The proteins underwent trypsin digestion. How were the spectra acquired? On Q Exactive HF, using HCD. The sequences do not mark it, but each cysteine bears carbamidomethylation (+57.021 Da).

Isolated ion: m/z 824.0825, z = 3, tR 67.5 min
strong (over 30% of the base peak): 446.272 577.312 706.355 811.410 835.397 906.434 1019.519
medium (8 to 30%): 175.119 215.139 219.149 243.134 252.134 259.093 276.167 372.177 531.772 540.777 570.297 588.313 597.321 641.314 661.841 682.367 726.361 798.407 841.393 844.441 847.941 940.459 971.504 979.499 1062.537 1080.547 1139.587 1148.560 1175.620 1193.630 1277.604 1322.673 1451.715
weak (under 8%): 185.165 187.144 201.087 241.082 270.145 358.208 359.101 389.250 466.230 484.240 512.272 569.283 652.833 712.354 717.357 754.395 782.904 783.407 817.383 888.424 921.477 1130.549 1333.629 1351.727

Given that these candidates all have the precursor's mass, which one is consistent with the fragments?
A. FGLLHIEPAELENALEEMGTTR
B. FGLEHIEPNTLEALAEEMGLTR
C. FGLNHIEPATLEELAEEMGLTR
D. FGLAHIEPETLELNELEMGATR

Chosen: C (FGLNHIEPATLEELAEEMGLTR). Count the b and y ions that match: 3 for A, 14 for B, 24 for C and 6 for D.

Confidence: 0.99
What each peak is: 175.119 (y1), 187.144 (internal TL-CO), 201.087 (internal AE), 215.139 (internal TL), 241.082 (internal EE-H2O), 243.134 (internal IE), 252.134 (internal PAT-H2O), 259.093 (internal EE), 270.145 (internal PAT), 276.167 (y2), 372.177 (internal LEE), 389.250 (y3), 446.272 (y4), 512.272 (internal PATLE), 531.772 (b10-H2O++), 540.777 (b10++), 569.283 (b5), 577.312 (y5), 588.313 (b11-H2O++), 597.321 (b11++), 641.314 (internal PATLEE), 652.833 (b12-H2O++), 661.841 (b12++), 682.367 (b6), 706.355 (y6), 717.357 (b13-H2O++), 726.361 (b13++), 782.904 (b14++), 783.407 (b14++ isotope), 811.410 (b7), 817.383 (y7-H2O), 835.397 (y7), 888.424 (y8-H2O), 906.434 (y8), 979.499 (b9), 1019.519 (y9), 1062.537 (b10-H2O), 1080.547 (b10), 1130.549 (y10-H2O), 1148.560 (y10), 1175.620 (b11-H2O), 1193.630 (b11), 1277.604 (y11), 1322.673 (b12), 1451.715 (b13)